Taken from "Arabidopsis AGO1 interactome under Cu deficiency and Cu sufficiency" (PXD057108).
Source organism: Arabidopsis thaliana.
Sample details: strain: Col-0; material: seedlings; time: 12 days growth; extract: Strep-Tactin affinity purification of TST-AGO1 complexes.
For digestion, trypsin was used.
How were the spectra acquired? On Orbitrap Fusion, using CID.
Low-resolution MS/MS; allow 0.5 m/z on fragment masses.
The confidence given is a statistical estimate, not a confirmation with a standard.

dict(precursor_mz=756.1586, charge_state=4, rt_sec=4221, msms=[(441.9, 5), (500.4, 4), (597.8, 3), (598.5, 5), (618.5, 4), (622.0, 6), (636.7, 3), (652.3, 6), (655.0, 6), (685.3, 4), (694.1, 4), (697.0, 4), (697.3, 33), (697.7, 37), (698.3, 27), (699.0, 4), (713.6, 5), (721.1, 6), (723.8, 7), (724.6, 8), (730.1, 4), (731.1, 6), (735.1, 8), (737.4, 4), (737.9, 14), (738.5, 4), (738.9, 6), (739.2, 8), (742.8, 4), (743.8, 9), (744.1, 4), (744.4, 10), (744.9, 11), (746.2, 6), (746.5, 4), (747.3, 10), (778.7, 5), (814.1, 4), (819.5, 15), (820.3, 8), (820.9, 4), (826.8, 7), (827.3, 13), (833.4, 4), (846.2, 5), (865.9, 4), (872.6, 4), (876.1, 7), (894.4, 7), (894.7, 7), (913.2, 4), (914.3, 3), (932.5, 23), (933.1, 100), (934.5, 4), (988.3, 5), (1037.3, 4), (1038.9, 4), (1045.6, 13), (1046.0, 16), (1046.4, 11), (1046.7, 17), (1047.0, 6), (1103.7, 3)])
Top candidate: LIDSDGSMIPELINSLELVRPSGRPQGK 0.90
Mods: none
Formula: C130H221N37O43S
Theoretical neutral mass: 3020.5965 Da
Share of listed intensity explained: 16%
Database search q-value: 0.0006
Neutral mass: 3020.605 Da
Identified fragments: 697.7 y19^3+, 819.5 b8, 820.3 b8 M+1, 932.5 b9, 1046.0 y19^2+